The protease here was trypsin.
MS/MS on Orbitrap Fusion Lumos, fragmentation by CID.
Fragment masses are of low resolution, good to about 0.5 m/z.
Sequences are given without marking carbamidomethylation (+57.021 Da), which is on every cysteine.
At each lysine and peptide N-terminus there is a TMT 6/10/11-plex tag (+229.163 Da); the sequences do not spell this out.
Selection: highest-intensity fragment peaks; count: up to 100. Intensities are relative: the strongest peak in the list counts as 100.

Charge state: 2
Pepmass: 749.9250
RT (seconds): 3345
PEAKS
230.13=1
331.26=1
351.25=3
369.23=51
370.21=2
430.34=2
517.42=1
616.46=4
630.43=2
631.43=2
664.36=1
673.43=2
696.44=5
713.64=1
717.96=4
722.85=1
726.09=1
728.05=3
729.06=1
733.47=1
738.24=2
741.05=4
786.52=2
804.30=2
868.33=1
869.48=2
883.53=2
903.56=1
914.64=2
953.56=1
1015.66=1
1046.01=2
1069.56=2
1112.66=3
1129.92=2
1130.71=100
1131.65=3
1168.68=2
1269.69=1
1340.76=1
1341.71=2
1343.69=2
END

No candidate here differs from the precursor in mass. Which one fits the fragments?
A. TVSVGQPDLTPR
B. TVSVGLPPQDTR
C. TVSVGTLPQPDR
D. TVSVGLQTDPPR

D
The number of matched b and y ions is 8 for A, 10 for B, 9 for C and 14 for D.

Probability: 0.99
Peak identities: y3-H2O 351.25, y3 369.23, y3 isotope 370.21, b4 616.46, y6-NH3 696.44, p-H2O++ 741.05, b6 786.52, b7 914.64, b8 1015.66, b9-H2O 1112.66, b9 1130.71, b9 isotope 1131.65